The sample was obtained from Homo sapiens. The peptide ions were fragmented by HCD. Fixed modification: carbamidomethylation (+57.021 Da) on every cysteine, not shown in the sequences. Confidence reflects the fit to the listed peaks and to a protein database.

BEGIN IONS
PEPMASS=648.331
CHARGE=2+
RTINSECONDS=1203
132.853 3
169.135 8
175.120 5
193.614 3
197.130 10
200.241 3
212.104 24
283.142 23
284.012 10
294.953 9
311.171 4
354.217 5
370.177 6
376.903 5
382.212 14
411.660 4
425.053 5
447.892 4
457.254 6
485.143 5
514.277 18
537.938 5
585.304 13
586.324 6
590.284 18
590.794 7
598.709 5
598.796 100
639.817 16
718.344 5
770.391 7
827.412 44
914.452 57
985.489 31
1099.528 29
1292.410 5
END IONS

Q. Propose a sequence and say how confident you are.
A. VPNASGGQAGGPQR, very strong

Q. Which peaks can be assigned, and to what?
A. 175.120 is y1, 457.254 is y4, 514.277 is y5, 585.304 is y6, 770.391 is y8, 827.412 is y9, 914.452 is y10, 985.489 is y11, 1099.528 is y12, 598.796 is y13^2, 197.130 is b2, 311.171 is b3, 382.212 is b4, 590.284 is y13-NH3^2, 169.135 is a2, 354.217 is a4, 639.817 is prec-NH3^2, 212.104 is internal PN, 283.142 is internal PNA, 370.177 is internal PNAS

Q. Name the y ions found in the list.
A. y1, y4, y5, y6, y8, y9, y10, y11, y12 and y13.

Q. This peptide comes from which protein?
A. Ras and Rab interactor 1 (RIN1, Q13671), residues 38 to 51.

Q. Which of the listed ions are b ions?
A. b2, b3 and b4.

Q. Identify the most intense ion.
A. What appears at m/z 598.796 is y13^2, namely the last 13 residues (PNASGGQAGGPQR), charge 2+.